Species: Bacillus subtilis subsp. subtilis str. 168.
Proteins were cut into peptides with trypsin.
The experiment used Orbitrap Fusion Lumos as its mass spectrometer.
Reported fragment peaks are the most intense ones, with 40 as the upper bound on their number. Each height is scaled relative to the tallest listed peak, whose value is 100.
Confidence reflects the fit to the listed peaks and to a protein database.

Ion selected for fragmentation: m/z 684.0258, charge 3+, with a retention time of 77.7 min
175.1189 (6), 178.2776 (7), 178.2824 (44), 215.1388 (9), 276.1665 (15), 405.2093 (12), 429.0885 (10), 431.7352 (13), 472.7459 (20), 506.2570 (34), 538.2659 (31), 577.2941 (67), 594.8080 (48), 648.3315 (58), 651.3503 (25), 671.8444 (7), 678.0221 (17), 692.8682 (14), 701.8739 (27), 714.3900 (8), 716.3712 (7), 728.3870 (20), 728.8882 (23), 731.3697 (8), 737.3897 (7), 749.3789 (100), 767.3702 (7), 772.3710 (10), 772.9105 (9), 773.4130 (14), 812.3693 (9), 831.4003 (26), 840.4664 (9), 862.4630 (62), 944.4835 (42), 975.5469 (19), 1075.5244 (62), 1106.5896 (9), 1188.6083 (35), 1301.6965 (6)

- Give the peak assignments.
  175.1189 = y1 | 215.1388 = internal-IT | 276.1665 = y2 | 405.2093 = y3 | 431.7352 = y8++ | 472.7459 = b8++ | 506.2570 = y4 | 538.2659 = b9++ | 577.2941 = y5 | 594.8080 = b10++ | 648.3315 = y6 | 651.3503 = b11++ | 678.0221 = parent-H2O+++ | 692.8682 = b12-H2O++ | 701.8739 = b12++ | 716.3712 = b6 | 728.3870 = b13-H2O++ | 728.8882 = b13-H2O++ isotope | 731.3697 = y7-H2O | 737.3897 = b13++ | 749.3789 = y7 | 772.9105 = b14++ | 773.4130 = b14++ isotope | 831.4003 = b7 | 862.4630 = y8 | 944.4835 = b8 | 975.5469 = y9 | 1075.5244 = b9 | 1106.5896 = y10 | 1188.6083 = b10 | 1301.6965 = b11

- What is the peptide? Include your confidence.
  SRFPEVDIMIITAATETR [confident]

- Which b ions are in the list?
  b6, b7, b8, b9, b10, b11, b12, b13 and b14.

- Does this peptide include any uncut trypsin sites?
  The count is 1, after R2.

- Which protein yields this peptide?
  Transcriptional regulatory protein CitT (citT, O34534), residues 71 to 88.